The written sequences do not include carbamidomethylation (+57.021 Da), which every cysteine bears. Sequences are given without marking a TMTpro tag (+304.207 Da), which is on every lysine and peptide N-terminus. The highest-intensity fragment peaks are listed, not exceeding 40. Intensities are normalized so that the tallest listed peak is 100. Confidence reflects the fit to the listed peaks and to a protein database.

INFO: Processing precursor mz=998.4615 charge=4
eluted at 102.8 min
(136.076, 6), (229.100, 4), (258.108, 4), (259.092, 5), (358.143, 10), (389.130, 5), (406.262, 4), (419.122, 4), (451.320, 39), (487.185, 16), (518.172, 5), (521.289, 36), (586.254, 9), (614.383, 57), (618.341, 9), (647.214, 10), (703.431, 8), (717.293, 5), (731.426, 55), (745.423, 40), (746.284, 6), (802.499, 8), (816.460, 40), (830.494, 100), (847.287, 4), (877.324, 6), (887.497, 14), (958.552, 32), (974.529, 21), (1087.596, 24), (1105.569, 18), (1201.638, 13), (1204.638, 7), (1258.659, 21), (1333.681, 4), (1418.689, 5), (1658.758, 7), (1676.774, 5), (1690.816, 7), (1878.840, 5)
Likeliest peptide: TDPLVQENGCEEYGIMCPMEEVMSAAMYK
Probability correct: 0.99
Other contenders: none
Chemical formula: C157[13C]14H270N36[15N]4O56S6
Theoretical neutral mass: 3989.8185 Da
Precursor mass error: -0.4 ppm
Share of listed intensity explained: 96%
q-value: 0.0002
Source protein: Oxidation resistance protein 1 (Oxr1, Q4V8B0)
Measured neutral mass: 3989.817 Da
Order taken from the database: Y13-C17, P18-E20
What each peak is: 136.08 = imm Y, 229.10 = internal PM, 258.11 = internal QE, 259.09 = internal EE, 358.14 = internal PME, 389.13 = internal MCP, 406.26 = b1, 419.12 = internal CEE, 451.32 = y1, 487.19 = internal PMEE, 518.17 = internal CPME, 521.29 = b2, 586.25 = internal PMEEV, 614.38 = y2, 618.34 = b3, 703.43 = a4, 717.29 = internal PMEEVM, 731.43 = b4, 745.42 = y3, 802.50 = a5, 816.46 = y4, 830.49 = b5, 887.50 = y5, 958.55 = b6, 974.53 = y6, 1087.60 = b7, 1105.57 = y7, 1201.64 = b8, 1204.64 = y8, 1258.66 = b9, 1333.68 = y9, 1418.69 = b10, 1658.76 = b12-H2O, 1676.77 = b12, 1690.82 = y12, 1878.84 = b14-H2O

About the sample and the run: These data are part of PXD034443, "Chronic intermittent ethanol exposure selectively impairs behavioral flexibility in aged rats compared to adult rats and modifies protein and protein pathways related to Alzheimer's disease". This sample is of Rattus norvegicus origin. Conditions of this sample: material: hippocampus; time: young adult (8 weeks old at start); tmt mix: ethanol gavage and water gavage rats; fraction: 21. The enzyme used for digestion was trypsin. MS/MS acquired on Q Exactive HF.